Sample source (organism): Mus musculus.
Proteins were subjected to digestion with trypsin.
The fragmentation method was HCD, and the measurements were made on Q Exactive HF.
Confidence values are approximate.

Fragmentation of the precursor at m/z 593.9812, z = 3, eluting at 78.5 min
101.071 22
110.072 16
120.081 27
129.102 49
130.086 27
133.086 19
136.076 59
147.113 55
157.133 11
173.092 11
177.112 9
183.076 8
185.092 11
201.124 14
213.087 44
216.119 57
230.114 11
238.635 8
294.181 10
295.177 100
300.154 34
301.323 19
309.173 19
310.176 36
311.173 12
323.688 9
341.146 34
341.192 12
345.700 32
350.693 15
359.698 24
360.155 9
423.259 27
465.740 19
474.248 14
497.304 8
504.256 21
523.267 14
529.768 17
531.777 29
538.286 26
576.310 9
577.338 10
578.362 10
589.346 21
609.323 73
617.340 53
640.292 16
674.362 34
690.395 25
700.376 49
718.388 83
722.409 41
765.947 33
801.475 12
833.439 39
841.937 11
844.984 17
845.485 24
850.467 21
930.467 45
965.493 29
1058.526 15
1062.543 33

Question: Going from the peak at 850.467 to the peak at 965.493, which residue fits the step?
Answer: The match is aspartate (D): gap 115.026, residue mass 115.027.

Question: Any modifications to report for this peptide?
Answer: No, nothing to report.

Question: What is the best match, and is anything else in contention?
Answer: PSRYITPDQLADLYK (0.99)

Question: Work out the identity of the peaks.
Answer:
Q immonium 101.07
y(1)-H2O 129.10
y(1)-NH3 130.09
Y immonium 136.08
y(1) 147.11
b(2) 185.09
int(PD) 213.09
int(LAD) 300.15
b(5)++ 309.17
y(2) 310.18
int(PDQ) 341.15
b(3) 341.19
b(6)-H2O++ 350.69
b(6)++ 359.70
y(3) 423.26
b(8)++ 465.74
y(8)-H2O++ 474.25
b(4) 504.26
y(9)-NH3++ 523.27
b(9)++ 529.77
y(9)++ 531.78
y(4) 538.29
a(5) 589.35
y(5) 609.32
b(5) 617.34
int(PDQLAD) 640.29
a(6) 690.40
b(6)-H2O 700.38
b(6) 718.39
y(6) 722.41
y(7)-NH3 833.44
y(14)++ 841.94
y(7) 850.47
b(8) 930.47
y(8) 965.49
b(9) 1058.53
y(9) 1062.54